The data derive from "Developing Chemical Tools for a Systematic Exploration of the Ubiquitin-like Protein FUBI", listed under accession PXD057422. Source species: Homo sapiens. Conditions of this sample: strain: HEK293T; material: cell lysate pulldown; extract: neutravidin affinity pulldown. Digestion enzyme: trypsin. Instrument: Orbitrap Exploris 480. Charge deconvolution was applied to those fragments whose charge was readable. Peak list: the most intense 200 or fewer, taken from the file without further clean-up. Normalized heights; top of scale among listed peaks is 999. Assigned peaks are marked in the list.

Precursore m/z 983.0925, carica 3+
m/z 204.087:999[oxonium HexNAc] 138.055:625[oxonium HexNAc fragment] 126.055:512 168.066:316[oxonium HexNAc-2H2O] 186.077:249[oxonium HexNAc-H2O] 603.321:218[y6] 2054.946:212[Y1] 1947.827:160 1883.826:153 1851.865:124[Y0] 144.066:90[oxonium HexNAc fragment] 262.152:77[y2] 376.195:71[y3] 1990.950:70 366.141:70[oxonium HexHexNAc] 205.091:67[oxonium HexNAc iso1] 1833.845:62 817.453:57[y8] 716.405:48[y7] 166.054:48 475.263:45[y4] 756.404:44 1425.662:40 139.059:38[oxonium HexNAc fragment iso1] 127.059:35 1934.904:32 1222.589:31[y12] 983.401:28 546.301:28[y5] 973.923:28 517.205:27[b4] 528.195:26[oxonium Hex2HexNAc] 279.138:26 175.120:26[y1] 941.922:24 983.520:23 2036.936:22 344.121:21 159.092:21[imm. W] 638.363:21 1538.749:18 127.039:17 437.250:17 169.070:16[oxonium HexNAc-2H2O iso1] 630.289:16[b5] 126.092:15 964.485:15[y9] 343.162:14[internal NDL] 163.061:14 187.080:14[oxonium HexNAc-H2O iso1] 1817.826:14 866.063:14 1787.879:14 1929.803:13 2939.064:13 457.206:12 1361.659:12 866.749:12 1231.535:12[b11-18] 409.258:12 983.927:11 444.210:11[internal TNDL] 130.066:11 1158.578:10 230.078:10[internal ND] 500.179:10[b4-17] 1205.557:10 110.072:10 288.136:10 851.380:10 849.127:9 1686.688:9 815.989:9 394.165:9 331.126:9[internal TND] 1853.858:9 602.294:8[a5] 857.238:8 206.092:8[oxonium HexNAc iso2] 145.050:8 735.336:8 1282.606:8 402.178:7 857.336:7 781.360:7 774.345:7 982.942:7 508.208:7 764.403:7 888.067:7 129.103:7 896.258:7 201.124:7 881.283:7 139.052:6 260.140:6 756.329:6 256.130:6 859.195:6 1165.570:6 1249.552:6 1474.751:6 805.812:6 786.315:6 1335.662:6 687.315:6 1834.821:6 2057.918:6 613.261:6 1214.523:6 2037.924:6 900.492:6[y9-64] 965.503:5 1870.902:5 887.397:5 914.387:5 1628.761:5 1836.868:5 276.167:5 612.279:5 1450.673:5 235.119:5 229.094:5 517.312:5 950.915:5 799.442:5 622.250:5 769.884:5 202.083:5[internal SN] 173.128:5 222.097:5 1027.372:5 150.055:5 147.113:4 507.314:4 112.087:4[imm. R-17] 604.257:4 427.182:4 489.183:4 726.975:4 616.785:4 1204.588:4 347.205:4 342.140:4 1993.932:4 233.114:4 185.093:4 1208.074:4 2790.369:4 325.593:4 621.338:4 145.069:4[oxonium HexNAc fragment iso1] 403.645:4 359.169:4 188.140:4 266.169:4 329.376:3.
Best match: WTNDLGSN[+1095.3966]M[+15.9949]TIGAVNSR, probability 0.90
PTMs: an N-glycan of composition HexNAc3Hex3 on N8 and oxidation on M9
Calculated mass: 2946.2547 Da
Error: +0.3 ppm
Share of listed intensity explained: 64%
Bonds covered: 11 of 16
Organism: Gallus gallus
Residues the ladder does not order: W1-D4, G6-N8